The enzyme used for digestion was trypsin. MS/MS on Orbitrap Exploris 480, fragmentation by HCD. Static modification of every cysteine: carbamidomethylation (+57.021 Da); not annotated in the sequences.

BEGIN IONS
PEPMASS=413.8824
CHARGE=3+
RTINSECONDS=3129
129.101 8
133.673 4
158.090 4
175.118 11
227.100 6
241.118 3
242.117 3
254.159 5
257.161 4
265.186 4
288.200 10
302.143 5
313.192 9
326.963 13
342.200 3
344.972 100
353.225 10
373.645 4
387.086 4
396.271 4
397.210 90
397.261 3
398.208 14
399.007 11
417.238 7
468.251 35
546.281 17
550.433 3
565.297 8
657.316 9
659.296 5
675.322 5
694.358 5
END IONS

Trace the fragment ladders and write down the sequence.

Neutral mass 1238.625 Da (precursor m/z 413.8824, 3+).

y series, C-terminal residue first, counted from water plus a proton (19.018):
y1 175.118: +156.100 = R
y2 288.200: +113.082 = L/I
y3 417.238: +129.038 = E
y4 546.281: +129.043 = E
y5 675.322: +129.041 = E
Gap between the last y ion and the whole peptide (MH+): 564.31 = a gap (residues unknown)

With a proton (1.007) as the starting point, the b ladder from the N-terminus reads:
b2 254.159: +253.152 = maybe P + R; order not shown
b3 353.225: +99.066 = V
b4 468.251: +115.026 = D
b5 565.297: +97.046 = P

Result: [253.152]VDPEEELR, incomplete where a mass is shown. Any L could be I.

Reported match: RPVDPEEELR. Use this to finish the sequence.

253.152: RP, 253.154 by calculation
Its calculated mass is 1238.626 Da, and the precursor gives 1238.625.

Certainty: confident, 99%
Peak assignments: y1-NH3 at 158.090; y1 at 175.118; b2 at 254.159; y2 at 288.200; b3 at 353.225; y3 at 417.238; b4 at 468.251; y4 at 546.281; b5 at 565.297; y5-H2O at 657.316; y5 at 675.322